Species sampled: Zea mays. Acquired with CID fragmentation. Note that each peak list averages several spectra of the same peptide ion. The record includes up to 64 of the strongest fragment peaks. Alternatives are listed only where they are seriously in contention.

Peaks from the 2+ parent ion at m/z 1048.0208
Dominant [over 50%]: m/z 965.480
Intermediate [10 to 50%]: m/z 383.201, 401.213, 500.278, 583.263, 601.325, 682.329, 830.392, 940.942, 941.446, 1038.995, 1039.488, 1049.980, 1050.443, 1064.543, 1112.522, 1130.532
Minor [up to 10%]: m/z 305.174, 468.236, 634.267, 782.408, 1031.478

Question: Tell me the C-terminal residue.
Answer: Lysine (K)

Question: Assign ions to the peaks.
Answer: 965.480 -> y9+ | 1130.532 -> b10+ | 583.263 -> y5+ | 1039.488 -> precursor-NH3++ | 1112.522 -> b10-H2O+ | 500.278 -> b4+ | 682.329 -> y6+ | 941.446 -> y17++ isotope | 940.942 -> y17++ | 383.201 -> b3-H2O+ | 830.392 -> b7+ | 401.213 -> b3+ | 601.325 -> b5+ | 1064.543 -> y10+ | 1038.995 -> precursor-H2O++ | 468.236 -> y4+ | 305.174 -> y3+

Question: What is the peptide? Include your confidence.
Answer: ITWVTNDNSVPSVVDYGTK
How sure: 99%

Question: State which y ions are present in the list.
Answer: y3, y4, y5, y6, y9, y10 and y17.